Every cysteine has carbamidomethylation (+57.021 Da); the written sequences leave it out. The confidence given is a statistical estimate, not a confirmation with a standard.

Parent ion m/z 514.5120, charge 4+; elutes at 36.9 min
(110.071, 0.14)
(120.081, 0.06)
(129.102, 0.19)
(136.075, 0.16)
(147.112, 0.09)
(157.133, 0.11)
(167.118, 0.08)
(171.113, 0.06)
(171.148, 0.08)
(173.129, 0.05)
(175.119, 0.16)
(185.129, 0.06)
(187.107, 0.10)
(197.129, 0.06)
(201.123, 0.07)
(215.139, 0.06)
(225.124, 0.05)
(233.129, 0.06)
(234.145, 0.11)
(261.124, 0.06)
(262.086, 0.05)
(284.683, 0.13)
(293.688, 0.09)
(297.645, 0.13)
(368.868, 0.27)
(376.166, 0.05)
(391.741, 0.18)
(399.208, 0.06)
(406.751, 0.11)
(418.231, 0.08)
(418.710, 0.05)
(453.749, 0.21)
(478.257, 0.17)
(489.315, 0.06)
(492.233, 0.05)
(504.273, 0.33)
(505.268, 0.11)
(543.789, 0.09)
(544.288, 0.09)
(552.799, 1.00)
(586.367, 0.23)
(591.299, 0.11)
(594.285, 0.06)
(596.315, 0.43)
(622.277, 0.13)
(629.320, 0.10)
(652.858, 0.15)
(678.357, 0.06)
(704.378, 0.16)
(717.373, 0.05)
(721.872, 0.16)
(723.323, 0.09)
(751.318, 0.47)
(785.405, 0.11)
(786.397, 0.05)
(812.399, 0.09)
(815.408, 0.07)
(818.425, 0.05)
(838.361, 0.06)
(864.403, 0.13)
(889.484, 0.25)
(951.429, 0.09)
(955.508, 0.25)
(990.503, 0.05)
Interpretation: MRNGYELSPTAAANFTRR
Assignment confidence: strong, 90%
Also possible: none found
PTMs: none
Chemical formula: C87H139N29O27S
Error: +3.5 ppm
Explained intensity: 51%
Bond coverage: 8 of 17
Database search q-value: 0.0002
Interpreted peaks: 552.799 (y10++); 751.318 (b6); 596.315 (y11++); 504.273 (y9++); 368.868 (y10+++); 453.749 (y8++); 175.119 (y1); 136.075 (Imm-Y); 652.858 (y12++); 622.277 (b5); 864.403 (b7); 951.429 (b8); 544.288 (y10-NH3++); 723.323 (a6); 543.789 (y10-H2O++); 418.231 (y7++); 201.123 (internal LS); 594.285 (a5); 120.081 (Imm-F); 818.425 (y7-NH3); 376.166 (b6++); 717.373 (y13++); 173.129 (internal LS-CO); 990.503 (y9-NH3)

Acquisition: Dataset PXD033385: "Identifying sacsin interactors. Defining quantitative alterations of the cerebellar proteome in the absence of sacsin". Species in the dataset: Homo sapiens and Mus musculus. Experimental condition: strain: C57BL/6; material: cerebellum; genotype: wild type; extract: whole tissue lysate (8 M urea); method: Orbitrap Exploris 480. Proteolytic enzyme: trypsin. Acquired with HCD fragmentation.